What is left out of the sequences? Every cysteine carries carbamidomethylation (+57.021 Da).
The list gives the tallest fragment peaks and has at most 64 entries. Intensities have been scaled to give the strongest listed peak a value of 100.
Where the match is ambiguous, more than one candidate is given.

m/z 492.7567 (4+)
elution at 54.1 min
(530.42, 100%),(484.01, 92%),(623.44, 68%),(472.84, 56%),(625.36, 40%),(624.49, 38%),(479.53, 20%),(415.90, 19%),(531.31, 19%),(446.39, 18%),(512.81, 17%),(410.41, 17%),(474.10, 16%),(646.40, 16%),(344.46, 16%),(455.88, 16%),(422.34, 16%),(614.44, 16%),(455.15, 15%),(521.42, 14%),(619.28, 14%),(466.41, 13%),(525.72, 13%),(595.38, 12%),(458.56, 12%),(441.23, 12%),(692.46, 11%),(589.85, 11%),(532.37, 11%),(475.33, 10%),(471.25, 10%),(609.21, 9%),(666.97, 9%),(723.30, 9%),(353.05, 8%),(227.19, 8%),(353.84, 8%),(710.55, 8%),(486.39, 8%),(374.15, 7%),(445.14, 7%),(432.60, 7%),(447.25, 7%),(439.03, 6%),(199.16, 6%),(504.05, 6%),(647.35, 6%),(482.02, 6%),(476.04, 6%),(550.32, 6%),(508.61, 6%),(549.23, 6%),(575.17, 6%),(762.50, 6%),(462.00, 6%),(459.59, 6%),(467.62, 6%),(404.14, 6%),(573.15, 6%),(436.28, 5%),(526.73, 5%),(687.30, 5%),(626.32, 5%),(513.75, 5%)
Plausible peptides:
1. LGHLQSSWDTLREAAAGR, probability 0.99
Molecular formula: C84H134N28O27
Matched intensity: 37%
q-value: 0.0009
Order not shown by the fragments: L1-Q5, L11-E13, A15-R18
What each peak is: y4 374.15; y8^2 422.34; y9^2 472.84; y10^2 530.42; y11^2 623.44; y12^2 666.97; y13^2 710.55; y13^3 474.10; b5 549.23; b7 723.30; b8^2 455.15; b9^2 512.81; b13^2 762.50; y10-H2O^2 or a5 521.42; b6-NH3 or y17^3 619.28

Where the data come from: The proteins underwent trypsin digestion. Ions fragmented via CID. MS2 resolution: low (0.5 m/z tolerance).